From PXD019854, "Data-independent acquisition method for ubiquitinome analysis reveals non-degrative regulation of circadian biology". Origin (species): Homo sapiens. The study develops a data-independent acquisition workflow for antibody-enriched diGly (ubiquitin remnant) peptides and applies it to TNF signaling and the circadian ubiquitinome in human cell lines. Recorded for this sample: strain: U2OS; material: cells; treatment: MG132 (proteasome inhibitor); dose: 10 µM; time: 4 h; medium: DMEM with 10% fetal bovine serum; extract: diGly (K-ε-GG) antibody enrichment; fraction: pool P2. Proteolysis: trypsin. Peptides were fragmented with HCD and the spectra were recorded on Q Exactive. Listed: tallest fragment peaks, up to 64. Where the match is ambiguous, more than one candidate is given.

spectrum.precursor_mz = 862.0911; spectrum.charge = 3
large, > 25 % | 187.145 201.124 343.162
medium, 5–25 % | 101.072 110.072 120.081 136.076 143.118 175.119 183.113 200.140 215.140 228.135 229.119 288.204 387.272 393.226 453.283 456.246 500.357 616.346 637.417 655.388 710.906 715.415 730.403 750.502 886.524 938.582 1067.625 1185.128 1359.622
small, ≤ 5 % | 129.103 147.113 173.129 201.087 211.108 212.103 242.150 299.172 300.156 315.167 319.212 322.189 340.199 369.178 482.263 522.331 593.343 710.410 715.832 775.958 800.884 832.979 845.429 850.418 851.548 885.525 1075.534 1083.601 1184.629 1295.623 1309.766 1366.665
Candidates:
* DLNLAGTAEVGLAGYFM[+15.9949]DHTVAFR - almost certain
Theoretical neutral mass: 2583.2428 Da; Intensity explained: 36%; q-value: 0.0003; Taxon: Homo sapiens; Neutral mass: 2583.251 Da; Order taken from the database: D1-L2, A5-E9, G11-L12, G14-M17, T20-V21
Matched peaks: immonium H 110.072 | immonium F 120.081 | immonium Y 136.076 | y1+ 175.119 | a2+ 201.124 | b2-H2O+ 211.108 | b2+ 229.119 | internal-LAG 242.150 | internal-NLA 299.172 | internal-AEV 300.156 | a3+ 315.167 | y2+ 322.189 | b3+ 343.162 | y3+ 393.226 | b4+ 456.246 | y5+ 593.343 | y12++ 715.832 | y6+ 730.403 | y14++ 800.884 | y7+ 845.429 | y15++ 850.418 | y9-CH4SO+ 1075.534 | y11-CH4SO+ 1295.623 | y11+ 1359.622 | y12-CH4SO+ 1366.665